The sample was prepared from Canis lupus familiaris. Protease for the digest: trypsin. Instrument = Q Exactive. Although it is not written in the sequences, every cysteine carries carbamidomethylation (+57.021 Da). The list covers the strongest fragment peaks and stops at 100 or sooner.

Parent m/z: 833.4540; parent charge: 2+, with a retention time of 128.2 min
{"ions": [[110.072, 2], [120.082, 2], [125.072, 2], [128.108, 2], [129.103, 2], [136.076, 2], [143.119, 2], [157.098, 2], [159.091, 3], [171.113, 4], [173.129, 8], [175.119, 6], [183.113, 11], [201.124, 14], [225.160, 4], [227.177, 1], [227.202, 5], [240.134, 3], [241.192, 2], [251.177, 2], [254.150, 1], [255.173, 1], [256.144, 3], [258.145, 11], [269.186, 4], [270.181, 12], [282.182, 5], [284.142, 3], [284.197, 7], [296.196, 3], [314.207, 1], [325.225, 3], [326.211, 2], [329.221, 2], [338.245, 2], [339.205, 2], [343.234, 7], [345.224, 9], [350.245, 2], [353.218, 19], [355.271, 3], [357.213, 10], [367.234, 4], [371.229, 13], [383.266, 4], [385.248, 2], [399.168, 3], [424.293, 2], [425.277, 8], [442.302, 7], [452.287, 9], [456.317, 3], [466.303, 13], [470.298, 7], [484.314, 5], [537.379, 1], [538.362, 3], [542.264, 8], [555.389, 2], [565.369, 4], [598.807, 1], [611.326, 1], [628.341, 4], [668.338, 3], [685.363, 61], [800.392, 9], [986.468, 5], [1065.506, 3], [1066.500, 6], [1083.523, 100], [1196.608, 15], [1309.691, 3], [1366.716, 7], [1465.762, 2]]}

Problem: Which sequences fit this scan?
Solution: {"VTVGLLPWDGPGEGLR": "99%"}

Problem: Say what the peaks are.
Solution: 175.119 (y1) | 345.224 (y3) | 628.341 (y6) | 685.363 (y7) | 800.392 (y8) | 986.468 (y9) | 1083.523 (y10) | 542.264 (y10^2) | 1196.608 (y11) | 598.807 (y11^2) | 1309.691 (y12) | 1366.716 (y13) | 201.124 (b2) | 357.213 (b4) | 470.298 (b5) | 668.338 (y7-NH3) | 1065.506 (y10-H2O) | 1066.500 (y10-NH3) | 183.113 (b2-H2O) | 282.182 (b3-H2O) | 339.205 (b4-H2O) | 452.287 (b5-H2O) | 565.369 (b6-H2O) | 173.129 (a2) | 329.221 (a4) | 442.302 (a5) | 129.103 (internal VG-CO) | 143.119 (internal GL-CO) | 157.098 (internal VG) | 171.113 (internal GL) | 227.177 (internal LL) | 240.134 (internal TVG-H2O) | 256.144 (internal PW-CO) | 258.145 (internal TVG) | 270.181 (internal VGL) | 284.142 (internal PW) | 284.197 (internal GLL) | 371.229 (internal TVGL) | 383.266 (internal VGLL) | 399.168 (internal PWD) | 159.091 (imm W)

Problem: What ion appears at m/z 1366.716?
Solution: The peak at m/z 1366.716 belongs to y13, i.e. the last 13 residues (GLLPWDGPGEGLR), charge 1+.

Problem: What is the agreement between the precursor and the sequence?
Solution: Error +2.9 ppm vs. calculated m/z 833.4516.

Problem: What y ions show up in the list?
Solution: y1, y3, y6, y7, y8, y9, y10, y11, y12 and y13.